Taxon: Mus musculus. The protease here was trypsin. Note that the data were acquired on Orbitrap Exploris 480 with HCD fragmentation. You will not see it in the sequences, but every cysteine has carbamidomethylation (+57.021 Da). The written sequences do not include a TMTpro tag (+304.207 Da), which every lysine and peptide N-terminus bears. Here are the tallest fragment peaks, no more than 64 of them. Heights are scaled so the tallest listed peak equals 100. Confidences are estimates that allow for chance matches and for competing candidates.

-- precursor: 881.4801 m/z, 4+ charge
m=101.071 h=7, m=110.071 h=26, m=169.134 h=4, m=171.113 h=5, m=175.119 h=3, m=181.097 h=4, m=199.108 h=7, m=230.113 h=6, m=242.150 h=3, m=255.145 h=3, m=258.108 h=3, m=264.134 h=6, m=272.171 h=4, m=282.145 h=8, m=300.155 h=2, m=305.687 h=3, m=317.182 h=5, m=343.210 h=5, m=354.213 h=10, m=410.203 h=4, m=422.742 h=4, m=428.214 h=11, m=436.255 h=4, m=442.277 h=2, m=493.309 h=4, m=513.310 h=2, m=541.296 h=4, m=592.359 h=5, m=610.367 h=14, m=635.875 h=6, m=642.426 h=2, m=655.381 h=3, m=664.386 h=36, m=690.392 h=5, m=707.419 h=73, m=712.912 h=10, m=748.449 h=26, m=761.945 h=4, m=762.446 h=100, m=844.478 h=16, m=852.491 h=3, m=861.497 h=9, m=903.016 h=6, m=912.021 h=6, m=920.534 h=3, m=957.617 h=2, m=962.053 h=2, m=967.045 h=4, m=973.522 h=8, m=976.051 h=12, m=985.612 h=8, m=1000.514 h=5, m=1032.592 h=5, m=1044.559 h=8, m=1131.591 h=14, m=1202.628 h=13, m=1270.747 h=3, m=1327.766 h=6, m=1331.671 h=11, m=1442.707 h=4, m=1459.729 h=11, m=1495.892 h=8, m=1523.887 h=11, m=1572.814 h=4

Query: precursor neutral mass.
Neutral mass = 4 × (m/z − 1.00728) = 3521.891 Da.

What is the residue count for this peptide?
It contains 31 residues.

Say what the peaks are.
b12^2 at 762.446, y7 at 707.419, b10^2 at 664.386, imm. H at 110.071, y8 at 844.478, y6 at 610.367, y11 at 1131.591, y12 at 1202.628, b16^2 at 976.051, int TQPT at 428.214, y13 at 1331.671, y14 at 1459.729, b12 at 1523.887, y7^2 at 354.213, b11^2 at 712.912, b14^2 at 861.497, a12 at 1495.892, b6 at 985.612, int PTT-H2O at 282.145, y10 at 1044.559, y9 at 973.522, imm. Q at 101.071, int PT at 199.108, b10 at 1327.766, b15-H2O^2 at 903.016, b15^2 at 912.021, int TQ at 230.113, b9^2 at 635.875, y7-NH3 at 690.392, b17^2 at 1032.592, y19^2 at 1000.514, int AV at 171.113, y3 at 343.210, b8^2 at 592.359, y2 at 272.171, int PT-H2O at 181.097, b16-H2O^2 at 967.045, b6^2 at 493.309, int PTTQI at 541.296, y14-NH3 at 1442.707, y15 at 1572.814, y8^2 at 422.742, int PPAVA at 436.255, b10-H2O^2 at 655.381, y6^2 at 305.687, y1 at 175.119, int QE at 258.108, int QI at 242.150, y2-NH3 at 255.145, b14-H2O^2 at 852.491, b9 at 1270.747, b3-NH3 at 642.426, a6 at 957.617, y5 at 513.310, y4 at 442.277, int PTT at 300.155

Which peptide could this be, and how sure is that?
VRVPTQPTSGPVPTTQIQEASAEHPPAVAPR
Posterior probability: 0.99

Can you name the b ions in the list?
b6, b8, b9, b10, b11, b12, b14, b15, b16 and b17.

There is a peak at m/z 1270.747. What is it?
mz=1270.747; ion=b9; description=the first 9 residues (VRVPTQPTS), charge 1+

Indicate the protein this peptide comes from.
NADH dehydrogenase (Ubiquinone) flavoprotein 3 (Ndufv3, Q91WP8), residues 296 to 326.

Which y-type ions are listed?
y1, y2, y3, y4, y5, y6, y7, y8, y9, y10, y11, y12, y13, y14, y15 and y19.